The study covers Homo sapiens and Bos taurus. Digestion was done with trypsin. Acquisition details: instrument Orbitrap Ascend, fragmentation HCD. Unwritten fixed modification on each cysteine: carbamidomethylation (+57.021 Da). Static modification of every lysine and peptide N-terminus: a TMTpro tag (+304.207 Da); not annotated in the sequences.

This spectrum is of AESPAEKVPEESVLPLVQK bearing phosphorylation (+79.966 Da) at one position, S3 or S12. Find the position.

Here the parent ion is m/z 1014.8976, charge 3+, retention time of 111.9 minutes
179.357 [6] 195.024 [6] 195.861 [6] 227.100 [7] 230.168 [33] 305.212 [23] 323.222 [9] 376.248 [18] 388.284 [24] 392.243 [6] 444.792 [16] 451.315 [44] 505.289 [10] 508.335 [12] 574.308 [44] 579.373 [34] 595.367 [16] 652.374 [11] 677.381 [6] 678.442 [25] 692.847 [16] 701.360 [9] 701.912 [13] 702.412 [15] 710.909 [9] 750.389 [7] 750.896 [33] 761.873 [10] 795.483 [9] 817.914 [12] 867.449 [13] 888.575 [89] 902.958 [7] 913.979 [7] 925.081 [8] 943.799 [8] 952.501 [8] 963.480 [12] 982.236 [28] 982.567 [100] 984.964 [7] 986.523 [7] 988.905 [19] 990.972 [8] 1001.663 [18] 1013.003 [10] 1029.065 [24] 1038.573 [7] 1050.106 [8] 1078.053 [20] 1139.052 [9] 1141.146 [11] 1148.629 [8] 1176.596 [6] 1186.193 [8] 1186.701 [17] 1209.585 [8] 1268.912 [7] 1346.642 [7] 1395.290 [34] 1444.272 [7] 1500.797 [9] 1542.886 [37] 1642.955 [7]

Ion(s) b7++ at 701.360, b8++ at 750.896 and y11 at 1542.886: match for S3, no match for S12. The answer is S3, corresponding to AES(+79.97)PAEKVPEESVLPLVQK.

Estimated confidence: near certain, 99%
Assigned peaks:
227.100 → internal PE
305.212 → cleaved tag
376.248 → b1
444.792 → y5++
451.315 → y1
505.289 → b2
574.308 → b3-H3PO4
579.373 → y2
652.374 → b7-H3PO4++
678.442 → y3
692.847 → b7-NH3++
701.360 → b7++
701.912 → b8-H3PO4++
702.412 → b8-H3PO4++ M+1
750.896 → b8++
888.575 → y5
982.236 → prec-H3PO4+++
1001.663 → y6
1013.003 → b13-NH3++
1029.065 → b14-H3PO4++
1078.053 → b14++
1186.193 → y16++
1186.701 → y16++ M+1
1542.886 → y11